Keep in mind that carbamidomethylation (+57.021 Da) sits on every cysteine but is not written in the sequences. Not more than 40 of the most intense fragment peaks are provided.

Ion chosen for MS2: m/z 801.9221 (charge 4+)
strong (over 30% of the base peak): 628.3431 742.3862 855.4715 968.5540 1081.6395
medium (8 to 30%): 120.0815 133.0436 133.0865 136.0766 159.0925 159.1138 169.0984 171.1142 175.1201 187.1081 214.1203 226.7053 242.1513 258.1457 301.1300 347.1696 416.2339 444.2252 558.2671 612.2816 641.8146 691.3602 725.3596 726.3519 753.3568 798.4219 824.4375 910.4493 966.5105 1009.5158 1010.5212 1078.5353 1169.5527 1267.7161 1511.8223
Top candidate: SVAWNPSPAVCLVAAAVEDSVLLLNPALGDR (0.99)
Monoisotopic mass: 3203.6649 Da; Error: -1.7 ppm; Explained intensity: 82%; Bonds covered: 15 of 30; From protein: Ribosome biogenesis protein BOP1 (BOP1, Q14137); Location: 459-489; Taxon: Homo sapiens
Peak assignments:
133.0436  C(cam) immonium
159.0925  W immonium
159.1138  a2
169.0984  b2-H2O
171.1142  VA internal
175.1201  y1
187.1081  b2
214.1203  AAA internal
242.1513  VAA internal
258.1457  b3
301.1300  WN internal
347.1696  y3
416.2339  a4
444.2252  b4
558.2671  b5
612.2816  PSPAVC internal
628.3431  y6
725.3596  y7-NH3
742.3862  y7
855.4715  y8
910.4493  b9
968.5540  y9
1009.5158  b10
1010.5212  b10+i
1081.6395  y10
1169.5527  b11
1511.8223  y14

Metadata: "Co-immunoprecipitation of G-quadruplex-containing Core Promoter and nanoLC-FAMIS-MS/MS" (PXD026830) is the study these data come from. The sample was taken from Homo sapiens. Sample conditions: strain: HEK293T; material: nuclear extract; extract: pull-down with biotinylated G4-containing core promoter DNA; treatment: vehicle (DMSO). Proteolysis: trypsin. The instrument was Orbitrap Exploris 480, and the fragmentation method was HCD.